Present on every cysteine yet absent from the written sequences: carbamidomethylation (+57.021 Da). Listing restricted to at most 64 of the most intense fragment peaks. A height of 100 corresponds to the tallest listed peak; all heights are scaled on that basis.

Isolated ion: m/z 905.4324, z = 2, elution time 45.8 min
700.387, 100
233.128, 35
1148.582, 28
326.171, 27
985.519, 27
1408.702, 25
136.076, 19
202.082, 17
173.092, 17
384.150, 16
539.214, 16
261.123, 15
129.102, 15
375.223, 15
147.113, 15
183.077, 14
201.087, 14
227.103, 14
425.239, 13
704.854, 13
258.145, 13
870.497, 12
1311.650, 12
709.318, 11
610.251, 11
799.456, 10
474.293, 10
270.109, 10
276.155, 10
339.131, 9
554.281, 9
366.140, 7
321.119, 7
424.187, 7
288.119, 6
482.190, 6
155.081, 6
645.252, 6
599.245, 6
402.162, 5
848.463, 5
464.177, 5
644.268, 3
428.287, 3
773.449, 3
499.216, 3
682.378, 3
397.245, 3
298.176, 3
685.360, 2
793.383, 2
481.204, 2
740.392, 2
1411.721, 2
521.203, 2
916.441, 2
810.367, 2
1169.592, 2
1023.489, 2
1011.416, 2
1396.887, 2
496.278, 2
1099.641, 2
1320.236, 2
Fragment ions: 147.113 = y1, 276.155 = y2, 375.223 = y3, 474.293 = y4, 700.387 = y6, 799.456 = y7, 870.497 = y8, 985.519 = y9, 1148.582 = y10, 1311.650 = y11, 1408.702 = y12, 704.854 = y12^2, 201.087 = b2, 288.119 = b3, 402.162 = b4, 499.216 = b5, 129.102 = y1-H2O, 258.145 = y2-H2O, 682.378 = y6-H2O, 183.077 = b2-H2O, 270.109 = b3-H2O, 384.150 = b4-H2O, 481.204 = b5-H2O, 482.190 = b5-NH3, 644.268 = b6-H2O, 645.252 = b6-NH3, 173.092 = a2, 202.082 = int SN, 227.103 = int PE, 233.128 = int PY-CO, 261.123 = int PY, 326.171 = int VPE, 424.187 = int PYY, 425.239 = int VPEV, 539.214 = int PYYD, 554.281 = int PEVVE, 610.251 = int PYYDA, 709.318 = int PYYDAV, 136.076 = imm. Y
Proposed peptide: EASNPYYDAVPEVVEK (0.99)
Elemental formula: C81H120N18O29
Calculated mass: 1808.8469 Da
Explained intensity: 88%
Cleavages seen: 13 of 15
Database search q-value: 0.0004
Order not shown by the fragments: E1-A2, P11-E12

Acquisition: Peptides were produced with trypsin as the protease. Mass spectrometer used: Q Exactive HF.